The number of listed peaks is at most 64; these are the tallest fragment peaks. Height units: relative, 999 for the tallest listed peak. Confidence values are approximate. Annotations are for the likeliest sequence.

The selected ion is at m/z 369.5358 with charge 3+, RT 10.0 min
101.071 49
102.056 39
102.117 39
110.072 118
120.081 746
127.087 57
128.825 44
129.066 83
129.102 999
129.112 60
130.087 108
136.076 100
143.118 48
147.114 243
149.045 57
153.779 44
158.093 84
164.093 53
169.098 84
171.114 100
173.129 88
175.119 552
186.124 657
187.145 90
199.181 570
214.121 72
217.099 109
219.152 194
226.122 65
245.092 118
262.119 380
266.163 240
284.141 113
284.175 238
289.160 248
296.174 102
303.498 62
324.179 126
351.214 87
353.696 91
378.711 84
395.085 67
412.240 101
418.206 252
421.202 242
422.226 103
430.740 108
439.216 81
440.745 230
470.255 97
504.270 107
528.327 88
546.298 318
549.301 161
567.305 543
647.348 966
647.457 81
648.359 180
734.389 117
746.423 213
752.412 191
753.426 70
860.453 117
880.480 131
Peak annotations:
175.12  y1
289.16  y2
418.21  y3
546.30  y4
647.35  y5
324.18  y5(2+)
746.42  y6
860.45  y7
430.74  y7(2+)
504.27  y8(2+)
158.09  y1-NH3
422.23  y7-NH3(2+)
219.15  a2
102.06  immonium E
120.08  immonium F
129.11  immonium R
Top hit: VFNVTKENR, probability 0.99
Molecular formula: C48H79N15O15
Error: -2.2 ppm
Share of listed intensity explained: 35%
Bond coverage: 8 of 8
Species: Homo sapiens

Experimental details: The material is from Homo sapiens. Digested with trypsin. Run on Q Exactive Plus, fragmented with HCD.